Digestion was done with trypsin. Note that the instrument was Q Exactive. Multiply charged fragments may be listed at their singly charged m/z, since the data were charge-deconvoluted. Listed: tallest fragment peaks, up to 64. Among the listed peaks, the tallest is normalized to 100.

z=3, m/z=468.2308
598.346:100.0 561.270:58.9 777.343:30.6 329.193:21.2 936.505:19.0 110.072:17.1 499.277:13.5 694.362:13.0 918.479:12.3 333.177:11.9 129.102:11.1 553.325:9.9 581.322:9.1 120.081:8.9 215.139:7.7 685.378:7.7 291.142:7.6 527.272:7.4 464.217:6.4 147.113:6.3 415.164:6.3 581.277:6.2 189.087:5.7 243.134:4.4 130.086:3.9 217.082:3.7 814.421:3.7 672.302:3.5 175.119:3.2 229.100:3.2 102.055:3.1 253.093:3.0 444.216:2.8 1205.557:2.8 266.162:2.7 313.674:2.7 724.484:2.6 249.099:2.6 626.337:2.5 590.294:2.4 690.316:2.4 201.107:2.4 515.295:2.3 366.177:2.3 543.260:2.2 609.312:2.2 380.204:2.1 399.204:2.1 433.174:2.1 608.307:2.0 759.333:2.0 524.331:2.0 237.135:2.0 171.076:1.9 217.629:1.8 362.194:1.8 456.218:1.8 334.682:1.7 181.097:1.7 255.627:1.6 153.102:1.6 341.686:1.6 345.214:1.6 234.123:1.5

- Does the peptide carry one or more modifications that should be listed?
  None to report.

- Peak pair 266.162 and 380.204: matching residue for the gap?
  Here the gap is 114.042, a match for asparagine (N) with its residue mass of 114.043.

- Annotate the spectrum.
  147.11 = y1 +K; 333.18 = y3 +GE; 464.22 = y4 +M; 561.27 = y5 +P; 690.32 = y6 +E; 777.34 = y7 +S; 266.16 = b2 +HK; 380.20 = b3 +N; 527.27 = b4 +F; 626.34 = b5 +V; 313.67 = b5(2+); 129.10 = y1-18; 130.09 = y1-17; 543.26 = y5-18; 672.30 = y6-18; 759.33 = y7-18; 362.19 = b3-18; 255.63 = b4-17(2+); 609.31 = b5-17; 499.28 = a4; 598.35 = a5; 415.16 = internal EPMG; 102.06 = immonium E; 110.07 = immonium H; 120.08 = immonium F

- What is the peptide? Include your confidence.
  #1 HKNFVSEPMGEK [confident, 99%]

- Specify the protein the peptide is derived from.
  Barrier-to-autointegration factor-like protein (NEMVEDRAFT_v1g167466, A7S7R7), residues 8 to 19.

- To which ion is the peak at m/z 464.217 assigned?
  m/z 464.217: y4, the last 4 residues (MGEK), charge 1+.